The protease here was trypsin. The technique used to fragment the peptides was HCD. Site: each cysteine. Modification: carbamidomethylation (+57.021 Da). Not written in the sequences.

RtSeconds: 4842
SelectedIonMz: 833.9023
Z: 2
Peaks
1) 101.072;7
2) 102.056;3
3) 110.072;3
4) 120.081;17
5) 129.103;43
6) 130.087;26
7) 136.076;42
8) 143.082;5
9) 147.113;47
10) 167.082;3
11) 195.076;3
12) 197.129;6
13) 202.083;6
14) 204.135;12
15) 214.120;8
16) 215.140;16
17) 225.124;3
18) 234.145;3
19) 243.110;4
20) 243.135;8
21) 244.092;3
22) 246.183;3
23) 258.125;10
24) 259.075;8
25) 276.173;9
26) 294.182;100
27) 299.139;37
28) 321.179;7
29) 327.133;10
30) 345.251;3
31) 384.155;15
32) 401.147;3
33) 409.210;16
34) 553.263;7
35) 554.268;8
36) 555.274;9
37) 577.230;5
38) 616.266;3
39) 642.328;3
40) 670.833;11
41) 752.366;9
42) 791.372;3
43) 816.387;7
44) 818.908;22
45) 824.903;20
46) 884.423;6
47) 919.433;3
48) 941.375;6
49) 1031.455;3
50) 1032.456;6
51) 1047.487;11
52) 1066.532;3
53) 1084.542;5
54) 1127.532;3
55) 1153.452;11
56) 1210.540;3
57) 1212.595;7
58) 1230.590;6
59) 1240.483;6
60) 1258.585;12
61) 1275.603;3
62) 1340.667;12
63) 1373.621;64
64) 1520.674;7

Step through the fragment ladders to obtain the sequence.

Precursor at m/z 833.9023 and 2+, hence neutral mass 1665.790 Da.

We read the y series from the C-terminus, starting from water plus a proton (19.018):
y1 147.113: +128.095 = K
y2 294.182: +147.069 = F
y3 409.210: +115.028 = a gap consistent with D
y 884.423: +475.213 = a gap (residues unknown)
y 1084.542: +200.119 = perhaps L/I + S, or T + V (order unknown)
y 1212.595: +128.053 = Q
y 1340.667: +128.072 = perhaps Q, or A + G (order unknown)
Step from the last y ion to MH+: 326.13 = a gap consistent with Y + Y

The b series is read from the N-terminus and starts from a proton (1.007):
b2 327.133: +326.126 = a gap consistent with Y + Y
b3 384.155: +57.022 = G
b 1127.532: +743.377 = a gap (residues unknown)
b 1258.585: +131.053 = M
b 1373.621: +115.036 = a gap consistent with D
b 1520.674: +147.053 = F
Delta (MH+ - H2O - last b): 128.11 = K

Given the precursor mass, the b ion at 384.155 and the y ion at 1212.595 break bonds that are 71.05 apart: A
Given the precursor mass, the b ion at 1127.532 and the y ion at 884.423 break bonds that are 344.15 apart: a gap (residues unknown)

Reading, N- to C-terminus: <326.126>GAQ<200.119><344.15>M<115.036>FK (unresolved stretches are given as masses).

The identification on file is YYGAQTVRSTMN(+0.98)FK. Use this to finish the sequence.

- YY: calculated 326.127, observed 326.126
- TV: calculated 200.116, observed 200.119
- RST: calculated 344.181, observed 344.15
- N(+0.98): calculated 115.027, observed 115.036
Whole peptide: calculated 1665.782 Da, measured 1665.790.

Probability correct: 0.99
Peak assignments:
y2 294.182
b12 1373.621
y1 147.113
y1-H2O 129.103
imm(Y) 136.076
a2 299.139
y1-NH3 130.087
p-H2O²⁺ 824.903
imm(F) 120.081
y3 409.210
b3 384.155
b11 1258.585
y12 1340.667
y12²⁺ 670.833
b2 327.133
y2-H2O 276.173
b10-H2O²⁺ 555.274
y13²⁺ 752.366
b13 1520.674
imm(Q) 101.072
y10 1212.595
a11 1230.590
y7 884.423
y9 1084.542
y9-H2O 1066.532
y11²⁺ 642.328
b10 1127.532